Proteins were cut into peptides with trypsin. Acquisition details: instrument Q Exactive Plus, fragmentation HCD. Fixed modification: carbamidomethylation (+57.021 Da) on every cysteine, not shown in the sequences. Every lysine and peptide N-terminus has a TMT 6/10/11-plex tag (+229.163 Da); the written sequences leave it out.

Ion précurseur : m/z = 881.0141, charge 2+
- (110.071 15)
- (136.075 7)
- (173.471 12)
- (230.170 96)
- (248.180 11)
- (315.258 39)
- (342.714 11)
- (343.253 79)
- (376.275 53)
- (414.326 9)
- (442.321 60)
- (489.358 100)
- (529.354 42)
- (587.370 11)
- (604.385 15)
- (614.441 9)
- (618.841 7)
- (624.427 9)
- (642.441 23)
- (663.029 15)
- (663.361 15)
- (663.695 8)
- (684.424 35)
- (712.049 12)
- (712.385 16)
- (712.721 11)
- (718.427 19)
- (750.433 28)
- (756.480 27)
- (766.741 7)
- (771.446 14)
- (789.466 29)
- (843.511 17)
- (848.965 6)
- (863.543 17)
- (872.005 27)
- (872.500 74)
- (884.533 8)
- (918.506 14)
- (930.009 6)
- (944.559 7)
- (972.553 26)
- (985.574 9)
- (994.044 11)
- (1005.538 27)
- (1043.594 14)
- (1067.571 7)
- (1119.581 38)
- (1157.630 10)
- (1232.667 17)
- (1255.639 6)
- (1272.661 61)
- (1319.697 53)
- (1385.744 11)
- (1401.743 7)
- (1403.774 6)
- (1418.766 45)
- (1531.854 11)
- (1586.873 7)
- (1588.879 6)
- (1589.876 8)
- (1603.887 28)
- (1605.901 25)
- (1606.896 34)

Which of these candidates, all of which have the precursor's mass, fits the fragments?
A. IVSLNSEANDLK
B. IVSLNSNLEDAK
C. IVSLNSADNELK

Answer: A
The matched b and y ions number 22 for A, 14 for B and 16 for C.

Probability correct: 0.99
What each peak is: 489.358 (y2) | 230.170 (whole tag) | 343.253 (b1) | 872.500 (p-17^2) | 1272.661 (b10) | 442.321 (b2) | 1319.697 (y10) | 376.275 (y1) | 1418.766 (y11) | 529.354 (b3) | 315.258 (a1) | 1119.581 (y8) | 789.466 (y5) | 1005.538 (y7) | 756.480 (b5) | 872.005 (p-18^2) | 972.553 (b7) | 642.441 (b4) | 718.427 (y4) | 1232.667 (y9) | 843.511 (b6) | 604.385 (y3) | 918.506 (y6) | 1043.594 (b8) | 1385.744 (b11) | 1157.630 (b9) | 614.441 (a4) | 624.427 (b4-18) | 414.326 (a2) | 1401.743 (y11-17) | 944.559 (a7) | 1255.639 (b10-17)